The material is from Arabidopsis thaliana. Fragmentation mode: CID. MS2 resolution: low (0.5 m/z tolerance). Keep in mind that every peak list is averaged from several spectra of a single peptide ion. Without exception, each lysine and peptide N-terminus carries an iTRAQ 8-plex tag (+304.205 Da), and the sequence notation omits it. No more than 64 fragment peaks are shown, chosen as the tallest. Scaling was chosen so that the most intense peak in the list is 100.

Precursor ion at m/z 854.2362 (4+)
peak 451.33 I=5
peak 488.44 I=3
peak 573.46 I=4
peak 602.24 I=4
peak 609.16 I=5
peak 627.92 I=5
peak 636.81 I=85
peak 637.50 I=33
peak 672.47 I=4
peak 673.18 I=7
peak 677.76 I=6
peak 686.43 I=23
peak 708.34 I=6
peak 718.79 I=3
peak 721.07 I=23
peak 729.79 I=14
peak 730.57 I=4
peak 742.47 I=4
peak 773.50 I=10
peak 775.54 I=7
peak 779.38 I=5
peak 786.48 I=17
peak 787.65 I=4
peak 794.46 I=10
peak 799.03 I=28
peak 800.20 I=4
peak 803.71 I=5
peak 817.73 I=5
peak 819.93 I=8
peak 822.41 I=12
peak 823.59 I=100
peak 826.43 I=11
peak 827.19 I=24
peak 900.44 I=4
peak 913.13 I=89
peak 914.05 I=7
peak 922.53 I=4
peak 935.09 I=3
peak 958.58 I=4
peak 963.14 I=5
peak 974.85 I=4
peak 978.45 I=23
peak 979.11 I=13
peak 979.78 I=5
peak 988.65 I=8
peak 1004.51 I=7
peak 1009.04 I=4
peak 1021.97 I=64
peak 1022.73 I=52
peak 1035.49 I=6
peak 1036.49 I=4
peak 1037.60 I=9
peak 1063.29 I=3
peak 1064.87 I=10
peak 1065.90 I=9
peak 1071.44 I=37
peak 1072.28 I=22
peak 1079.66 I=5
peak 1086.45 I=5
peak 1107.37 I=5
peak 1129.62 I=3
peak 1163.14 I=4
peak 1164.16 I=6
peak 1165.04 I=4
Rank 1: LALALGDENAVSMPVAAAANEAFKK
How sure: 0.99
Mods: only the fixed ones | Elemental formula: C131[13C]21H253N38[15N]3O44S | Bond coverage: 9 of 24 | Taxon: Arabidopsis thaliana | Residues the ladder does not order: L1-L5, G6-D7, P14-K24
Assignments:
y1+: 451.33
y12++: 913.13
y13++: 978.45
y14++: 1021.97
y15++: 1071.44
y16++: 1107.37
y17++: 1164.16
b5+: 786.48
b7+: 958.58
b11++: 686.43
b12++: 729.79
b12-H2O++: 721.07
b5+ isotope: 787.65